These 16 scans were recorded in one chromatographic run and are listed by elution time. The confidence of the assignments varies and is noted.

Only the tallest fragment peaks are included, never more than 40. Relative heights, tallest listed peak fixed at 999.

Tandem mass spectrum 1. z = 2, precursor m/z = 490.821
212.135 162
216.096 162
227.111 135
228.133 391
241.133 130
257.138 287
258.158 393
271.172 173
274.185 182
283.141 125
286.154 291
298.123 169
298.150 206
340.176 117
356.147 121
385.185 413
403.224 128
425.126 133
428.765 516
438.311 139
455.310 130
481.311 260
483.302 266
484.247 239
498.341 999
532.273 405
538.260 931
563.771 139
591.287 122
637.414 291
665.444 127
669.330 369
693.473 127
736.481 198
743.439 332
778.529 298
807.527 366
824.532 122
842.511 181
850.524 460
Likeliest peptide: LNVRPLLR, probability 0.90
Calculated monoisotopic mass: 979.6291 Da
Interpreted peaks:
228.13: b2
271.17: y2-17
455.31: a4
481.31: y4-17
483.30: b4
498.34: y4
637.41: y5-17
736.48: y6-17
850.52: y7-17

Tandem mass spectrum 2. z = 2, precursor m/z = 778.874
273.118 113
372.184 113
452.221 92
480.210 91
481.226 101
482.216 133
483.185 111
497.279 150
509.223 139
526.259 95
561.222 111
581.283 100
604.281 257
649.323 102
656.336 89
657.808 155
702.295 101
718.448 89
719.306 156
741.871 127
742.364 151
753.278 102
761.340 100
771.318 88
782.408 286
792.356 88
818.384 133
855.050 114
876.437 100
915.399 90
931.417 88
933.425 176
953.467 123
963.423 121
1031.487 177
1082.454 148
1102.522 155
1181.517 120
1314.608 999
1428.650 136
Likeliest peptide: KNPDAVNVDGWADR, probability 0.99
Calculated monoisotopic mass: 1555.7379 Da
Interpreted peaks:
273.12: y2-17
526.26: b5
604.28: y5
657.81: y12^2
702.30: y6-17
719.31: y6
818.38: y7
915.40: y8-17
953.47: b9
1031.49: y9
1102.52: y10
1314.61: y12
1428.65: y13

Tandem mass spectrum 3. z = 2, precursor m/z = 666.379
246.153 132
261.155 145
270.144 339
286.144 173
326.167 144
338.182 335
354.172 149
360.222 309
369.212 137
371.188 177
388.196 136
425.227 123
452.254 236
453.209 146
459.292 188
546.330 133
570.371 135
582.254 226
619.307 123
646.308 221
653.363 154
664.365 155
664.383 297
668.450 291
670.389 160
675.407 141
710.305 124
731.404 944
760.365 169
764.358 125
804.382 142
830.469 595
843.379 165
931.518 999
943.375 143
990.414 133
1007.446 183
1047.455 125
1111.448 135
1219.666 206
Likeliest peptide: LSSITVGQSVVNK, probability 0.99
Calculated monoisotopic mass: 1330.7456 Da
Interpreted peaks:
261.16: y2
270.14: b3-18
360.22: y3
459.29: y4
546.33: y5
731.40: y7
830.47: y8
931.52: y9

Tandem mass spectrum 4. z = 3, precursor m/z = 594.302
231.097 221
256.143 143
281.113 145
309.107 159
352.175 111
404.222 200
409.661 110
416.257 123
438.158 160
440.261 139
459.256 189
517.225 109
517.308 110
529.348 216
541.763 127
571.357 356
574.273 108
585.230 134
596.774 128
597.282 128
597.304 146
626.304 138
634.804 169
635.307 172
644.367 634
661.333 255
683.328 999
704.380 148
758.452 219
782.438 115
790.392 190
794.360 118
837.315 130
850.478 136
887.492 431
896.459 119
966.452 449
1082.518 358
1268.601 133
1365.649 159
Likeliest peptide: SLSKPWGEDHDLQLR, probability 0.99
Calculated monoisotopic mass: 1779.8904 Da
Interpreted peaks:
416.26: b4
529.35: y4
541.76: y9^2
585.23: internal PWGED
634.80: y10^2
635.31: y10^2 iso1
644.37: y5
683.33: b12^2
896.46: y7
1082.52: y9
1268.60: y10
1365.65: b12

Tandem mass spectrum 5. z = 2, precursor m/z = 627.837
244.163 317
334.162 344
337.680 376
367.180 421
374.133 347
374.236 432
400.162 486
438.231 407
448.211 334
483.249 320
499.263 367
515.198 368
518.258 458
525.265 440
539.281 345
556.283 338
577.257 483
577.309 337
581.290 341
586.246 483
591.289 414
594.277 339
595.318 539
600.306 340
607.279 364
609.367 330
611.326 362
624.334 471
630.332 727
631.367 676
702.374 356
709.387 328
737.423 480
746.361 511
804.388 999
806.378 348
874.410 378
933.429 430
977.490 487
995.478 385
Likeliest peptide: IFQEIVSYQK, probability 0.90
Calculated monoisotopic mass: 1253.6656 Da
Interpreted peaks:
438.23: y3
518.26: b4
525.27: y4
624.33: y5
737.42: y6
977.49: y8-17

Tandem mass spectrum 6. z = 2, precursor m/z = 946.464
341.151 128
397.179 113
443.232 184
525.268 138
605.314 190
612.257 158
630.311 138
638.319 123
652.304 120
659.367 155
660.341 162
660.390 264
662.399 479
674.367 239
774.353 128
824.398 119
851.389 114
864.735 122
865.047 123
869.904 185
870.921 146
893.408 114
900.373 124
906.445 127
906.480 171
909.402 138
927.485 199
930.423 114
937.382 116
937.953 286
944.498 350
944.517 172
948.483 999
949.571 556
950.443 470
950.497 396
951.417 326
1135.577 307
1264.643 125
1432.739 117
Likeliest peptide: NETNGLQTQISTLETDK, probability 0.60
Interpreted peaks:
605.31: y5
612.26: b6-17
906.48: y8
937.95: precursor-17^2
1135.58: y10

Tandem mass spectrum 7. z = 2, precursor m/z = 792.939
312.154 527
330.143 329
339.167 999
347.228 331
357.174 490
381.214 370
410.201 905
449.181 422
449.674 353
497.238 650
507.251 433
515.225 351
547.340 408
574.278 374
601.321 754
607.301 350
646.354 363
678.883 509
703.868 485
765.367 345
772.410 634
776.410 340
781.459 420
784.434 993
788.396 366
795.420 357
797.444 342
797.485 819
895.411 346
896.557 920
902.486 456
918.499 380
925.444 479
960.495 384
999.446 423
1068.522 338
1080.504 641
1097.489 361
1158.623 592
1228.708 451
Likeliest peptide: EVQANFVHLSLLSK, probability 0.99
Calculated monoisotopic mass: 1583.8671 Da
Interpreted peaks:
339.17: b3-18
347.23: y3
357.17: b3
410.20: b4-18
547.34: y5
678.88: y12^2
784.43: precursor-17^2
788.40: b7
797.49: y7
896.56: y8
925.44: b8
1228.71: y11

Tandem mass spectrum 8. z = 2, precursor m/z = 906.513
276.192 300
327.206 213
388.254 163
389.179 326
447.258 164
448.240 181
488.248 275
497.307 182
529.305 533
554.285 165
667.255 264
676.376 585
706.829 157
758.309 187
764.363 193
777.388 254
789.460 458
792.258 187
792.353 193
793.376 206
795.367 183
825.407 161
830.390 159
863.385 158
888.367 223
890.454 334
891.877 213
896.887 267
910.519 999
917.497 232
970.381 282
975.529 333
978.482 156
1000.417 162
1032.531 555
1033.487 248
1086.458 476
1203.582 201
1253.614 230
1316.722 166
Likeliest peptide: QVVGIALVDSQNSIIQK, probability 0.90
Calculated monoisotopic mass: 1811.0153 Da
Interpreted peaks:
327.21: b3
388.25: y3
497.31: b5
917.50: y8
1032.53: y9

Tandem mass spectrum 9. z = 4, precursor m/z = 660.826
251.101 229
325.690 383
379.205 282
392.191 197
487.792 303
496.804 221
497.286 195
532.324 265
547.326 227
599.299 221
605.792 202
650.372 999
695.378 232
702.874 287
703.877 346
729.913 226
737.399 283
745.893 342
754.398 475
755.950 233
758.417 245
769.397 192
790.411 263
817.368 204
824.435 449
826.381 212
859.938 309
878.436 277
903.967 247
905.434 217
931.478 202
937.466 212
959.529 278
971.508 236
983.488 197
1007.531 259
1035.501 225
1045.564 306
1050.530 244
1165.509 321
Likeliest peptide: SELENM[Oxidation]LVQHVFPEFSSPAGHLR, probability 0.60
Interpreted peaks:
325.69: y6^2
599.30: y11^2
650.37: y6
737.40: y7
824.44: y8
826.38: b14-18^2
971.51: y9

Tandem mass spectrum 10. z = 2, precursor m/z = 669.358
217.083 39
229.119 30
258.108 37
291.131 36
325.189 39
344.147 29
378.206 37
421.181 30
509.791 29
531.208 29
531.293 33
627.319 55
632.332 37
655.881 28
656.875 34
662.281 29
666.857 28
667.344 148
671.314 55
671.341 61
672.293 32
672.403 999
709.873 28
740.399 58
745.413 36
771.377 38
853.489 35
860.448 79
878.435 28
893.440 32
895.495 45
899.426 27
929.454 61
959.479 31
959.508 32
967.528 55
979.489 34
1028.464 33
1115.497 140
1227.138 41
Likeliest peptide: EGAINLLM[Oxidation]AVYK, probability 0.90
Calculated monoisotopic mass: 1336.7061 Da
Interpreted peaks:
258.11: b3
627.32: y5
740.40: y6
853.49: y7
967.53: y8

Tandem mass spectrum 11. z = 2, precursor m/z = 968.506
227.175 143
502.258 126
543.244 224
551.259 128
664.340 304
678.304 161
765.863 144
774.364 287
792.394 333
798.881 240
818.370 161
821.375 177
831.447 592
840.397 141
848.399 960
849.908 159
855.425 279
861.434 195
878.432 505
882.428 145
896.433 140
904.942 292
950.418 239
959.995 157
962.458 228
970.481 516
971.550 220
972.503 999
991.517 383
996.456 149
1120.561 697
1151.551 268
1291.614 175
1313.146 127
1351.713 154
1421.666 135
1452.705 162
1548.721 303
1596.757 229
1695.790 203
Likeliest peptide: ILLSGPSGSEIYQEMLAK, probability 0.60
Interpreted peaks:
227.18: b2
798.88: y15^2
855.43: y16^2
882.43: y7
960.00: precursor-17^2
1452.71: y13
1596.76: y15

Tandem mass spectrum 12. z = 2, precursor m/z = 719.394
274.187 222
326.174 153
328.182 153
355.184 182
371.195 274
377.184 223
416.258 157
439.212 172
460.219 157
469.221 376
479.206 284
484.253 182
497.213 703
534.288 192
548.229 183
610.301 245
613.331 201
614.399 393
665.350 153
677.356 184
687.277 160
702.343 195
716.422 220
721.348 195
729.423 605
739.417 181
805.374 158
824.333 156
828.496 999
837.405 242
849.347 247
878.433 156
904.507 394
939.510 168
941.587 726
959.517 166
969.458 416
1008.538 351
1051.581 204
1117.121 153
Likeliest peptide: [Gln->pyro-Glu]-QFTHLVDVVGALR, probability 0.90
Calculated monoisotopic mass: 1436.7776 Da
Interpreted peaks:
355.18: b6^2
371.20: internal DVVG
416.26: y4
469.22: a4
479.21: b4-18
497.21: b4
610.30: b5
614.40: y6
729.42: y7
828.50: y8
941.59: y9

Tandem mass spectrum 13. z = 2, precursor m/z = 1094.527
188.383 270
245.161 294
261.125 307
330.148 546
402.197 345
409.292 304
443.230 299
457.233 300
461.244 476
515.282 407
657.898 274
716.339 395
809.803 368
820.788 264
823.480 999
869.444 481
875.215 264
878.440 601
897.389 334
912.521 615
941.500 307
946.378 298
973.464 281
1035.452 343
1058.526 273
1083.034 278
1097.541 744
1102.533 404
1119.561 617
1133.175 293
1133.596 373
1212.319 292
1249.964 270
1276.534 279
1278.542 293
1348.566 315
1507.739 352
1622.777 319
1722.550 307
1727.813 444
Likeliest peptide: M[Oxidation]LSIPGLIAPNEIQDEMVDS, probability 0.60
Interpreted peaks:
261.13: b2
330.15: b3-18
443.23: b4-18
461.24: b4
823.48: b8-18
912.52: b9
1276.53: y11
1727.81: y16

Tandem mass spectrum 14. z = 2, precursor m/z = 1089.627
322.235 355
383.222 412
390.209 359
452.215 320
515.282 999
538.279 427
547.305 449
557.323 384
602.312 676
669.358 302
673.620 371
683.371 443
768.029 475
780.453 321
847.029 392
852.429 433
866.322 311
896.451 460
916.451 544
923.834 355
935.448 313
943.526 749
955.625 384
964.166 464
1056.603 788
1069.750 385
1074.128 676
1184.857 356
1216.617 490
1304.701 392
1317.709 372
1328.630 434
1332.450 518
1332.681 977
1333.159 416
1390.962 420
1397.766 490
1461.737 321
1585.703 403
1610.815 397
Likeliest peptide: IQEVNVVGGLILPIWGTIEK, probability 0.60
Interpreted peaks:
547.31: y5
683.37: b6
943.53: y8
1056.60: y9

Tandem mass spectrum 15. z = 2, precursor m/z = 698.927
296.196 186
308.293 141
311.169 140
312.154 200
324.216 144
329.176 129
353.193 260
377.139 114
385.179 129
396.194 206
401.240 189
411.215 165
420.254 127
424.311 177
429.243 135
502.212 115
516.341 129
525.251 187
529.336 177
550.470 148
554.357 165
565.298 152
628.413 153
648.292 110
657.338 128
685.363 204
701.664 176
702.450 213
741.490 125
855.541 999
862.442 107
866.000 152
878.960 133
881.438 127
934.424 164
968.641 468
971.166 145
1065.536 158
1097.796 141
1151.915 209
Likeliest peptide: LDTVLNIVLGALR, probability 0.90
Calculated monoisotopic mass: 1395.8449 Da
Interpreted peaks:
312.15: b3-18
529.34: y5
628.41: y6
741.49: y7
855.54: y8
968.64: y9

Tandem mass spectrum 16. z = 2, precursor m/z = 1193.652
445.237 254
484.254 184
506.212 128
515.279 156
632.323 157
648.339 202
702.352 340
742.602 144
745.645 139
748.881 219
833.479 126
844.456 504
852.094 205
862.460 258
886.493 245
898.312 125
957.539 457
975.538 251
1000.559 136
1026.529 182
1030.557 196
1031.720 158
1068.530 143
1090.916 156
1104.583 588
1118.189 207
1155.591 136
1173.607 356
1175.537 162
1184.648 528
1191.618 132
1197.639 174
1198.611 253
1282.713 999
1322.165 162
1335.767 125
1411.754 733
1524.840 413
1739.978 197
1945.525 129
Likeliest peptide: ASITFQTLLESPVLALAWNPSK, probability 0.90
Calculated monoisotopic mass: 2385.2944 Da
Interpreted peaks:
445.24: y4
648.34: b6
702.35: y6
844.46: b8-18
862.46: b8
957.54: b9-18
975.54: b9
1104.58: b10
1173.61: b11-18
1184.65: precursor-18^2
1191.62: b11
1282.71: y12
1411.75: y13
1524.84: y14

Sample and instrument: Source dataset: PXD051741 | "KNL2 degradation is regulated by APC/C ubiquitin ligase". The material is from Arabidopsis thaliana. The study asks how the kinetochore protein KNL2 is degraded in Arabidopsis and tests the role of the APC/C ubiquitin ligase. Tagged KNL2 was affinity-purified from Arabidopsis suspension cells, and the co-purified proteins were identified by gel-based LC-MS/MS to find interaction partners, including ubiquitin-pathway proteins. Recorded for this sample: extract: IgG bead affinity purification, in-gel tryptic digest. Protease used: trypsin. MS instrument: maXis.